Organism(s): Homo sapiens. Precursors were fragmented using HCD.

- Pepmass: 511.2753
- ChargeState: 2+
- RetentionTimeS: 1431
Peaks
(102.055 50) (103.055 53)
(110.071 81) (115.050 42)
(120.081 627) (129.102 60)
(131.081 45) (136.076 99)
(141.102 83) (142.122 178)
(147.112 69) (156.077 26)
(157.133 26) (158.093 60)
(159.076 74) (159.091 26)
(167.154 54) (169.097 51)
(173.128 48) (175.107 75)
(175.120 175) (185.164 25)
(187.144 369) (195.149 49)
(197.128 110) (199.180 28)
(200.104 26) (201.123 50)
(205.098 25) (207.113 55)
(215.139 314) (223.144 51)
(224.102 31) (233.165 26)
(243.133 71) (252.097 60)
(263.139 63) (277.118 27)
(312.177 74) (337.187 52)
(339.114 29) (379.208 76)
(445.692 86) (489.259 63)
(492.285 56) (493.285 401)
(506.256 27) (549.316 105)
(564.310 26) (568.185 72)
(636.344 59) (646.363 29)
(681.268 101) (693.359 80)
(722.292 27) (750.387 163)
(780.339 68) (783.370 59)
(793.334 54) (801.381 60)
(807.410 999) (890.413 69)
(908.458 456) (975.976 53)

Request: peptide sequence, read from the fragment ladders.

The neutral mass is 1020.536 Da for the 2+ precursor at m/z 511.2753.

y ladder (C-terminus first), start = water + proton (19.018):
y1 175.120: +156.102 = R
y3 379.208: +204.088 = tentatively F + G, order unknown
y5 549.316: +170.108 = tentatively A + V, or G + L/I, order unknown
y6 636.344: +87.028 = S
y7 693.359: +57.015 = G
y8 750.387: +57.028 = G
y9 807.410: +57.023 = G
y10 908.458: +101.048 = T
Interval from the last y ion to the full peptide (MH+): 113.09 = L/I

Partial sequence: LTGGGS{170.108}{204.088}R. Mass does not tell L from I, so L stands for either.

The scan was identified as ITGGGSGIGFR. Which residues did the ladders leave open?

GI accounts for the 170.108 gap (calc. 170.106).
GF accounts for the 204.088 gap (calc. 204.090).
Its calculated mass is 1020.535 Da, and the precursor gives 1020.536.

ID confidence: confident, 99%
Fragment annotation: {"175.120": "y1", "379.208": "y3", "549.316": "y5", "636.344": "y6", "693.359": "y7", "750.387": "y8", "807.410": "y9", "908.458": "y10", "215.139": "b2", "158.093": "y1-NH3", "197.128": "b2-H2O", "187.144": "a2", "115.050": "GG internal", "131.081": "TG-CO internal", "159.076": "TG internal", "205.098": "GF internal", "120.081": "imm(F)"}